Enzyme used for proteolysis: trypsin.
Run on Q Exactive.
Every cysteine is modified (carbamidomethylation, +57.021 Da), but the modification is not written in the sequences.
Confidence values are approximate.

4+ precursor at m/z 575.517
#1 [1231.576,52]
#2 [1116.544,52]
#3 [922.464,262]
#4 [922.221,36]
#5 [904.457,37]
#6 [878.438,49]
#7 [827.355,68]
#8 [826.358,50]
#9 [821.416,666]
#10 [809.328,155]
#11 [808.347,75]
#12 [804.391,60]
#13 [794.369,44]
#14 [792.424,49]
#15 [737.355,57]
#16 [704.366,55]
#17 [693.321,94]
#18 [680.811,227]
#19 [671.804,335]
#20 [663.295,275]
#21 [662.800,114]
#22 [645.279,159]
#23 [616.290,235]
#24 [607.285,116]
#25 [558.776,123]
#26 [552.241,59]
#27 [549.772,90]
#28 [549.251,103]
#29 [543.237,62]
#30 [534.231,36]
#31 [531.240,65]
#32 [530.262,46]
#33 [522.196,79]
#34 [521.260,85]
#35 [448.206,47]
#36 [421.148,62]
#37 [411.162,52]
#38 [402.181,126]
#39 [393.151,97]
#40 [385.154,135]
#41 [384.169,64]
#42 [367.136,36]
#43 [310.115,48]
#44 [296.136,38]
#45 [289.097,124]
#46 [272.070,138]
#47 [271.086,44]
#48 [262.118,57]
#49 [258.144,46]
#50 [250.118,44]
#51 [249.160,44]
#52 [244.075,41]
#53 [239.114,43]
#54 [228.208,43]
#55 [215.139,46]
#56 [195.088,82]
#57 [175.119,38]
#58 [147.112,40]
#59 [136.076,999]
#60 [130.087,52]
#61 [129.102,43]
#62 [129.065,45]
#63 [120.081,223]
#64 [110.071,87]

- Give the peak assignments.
  147.112 [y1], 821.416 [y6], 922.464 [y7], 530.262 [y8^2+], 1116.544 [y9], 558.776 [y9^2+], 1231.576 [y10], 616.290 [y10^2+], 680.811 [y11^2+], 737.355 [y12^2+], 289.097 [b2], 402.181 [b3], 549.251 [b4], 663.295 [b5], 826.358 [b6], 129.102 [y1-H2O], 130.087 [y1-NH3], 258.144 [y2-H2O], 804.391 [y6-NH3], 904.457 [y7-H2O], 521.260 [y8-H2O^2+], 549.772 [y9-H2O^2+], 607.285 [y10-H2O^2+], 671.804 [y11-H2O^2+], 271.086 [b2-H2O], 272.070 [b2-NH3], 384.169 [b3-H2O], 385.154 [b3-NH3], 531.240 [b4-H2O], 645.279 [b5-H2O], 808.347 [b6-H2O], 809.328 [b6-NH3], 195.088 [internal GH], 239.114 [internal HT], 262.118 [internal FN], 296.136 [internal GHT], 310.115 [internal N[Deamidated]GH], 411.162 [internal N[Deamidated]GHT], 110.071 [imm. H], 120.081 [imm. F], 136.076 [imm. Y]

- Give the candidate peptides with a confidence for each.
  #1 QCIFNYLEN[Deamidated]GHTPYREEK: 99%

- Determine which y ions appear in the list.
  y1, y6, y7, y8, y9, y10, y11 and y12.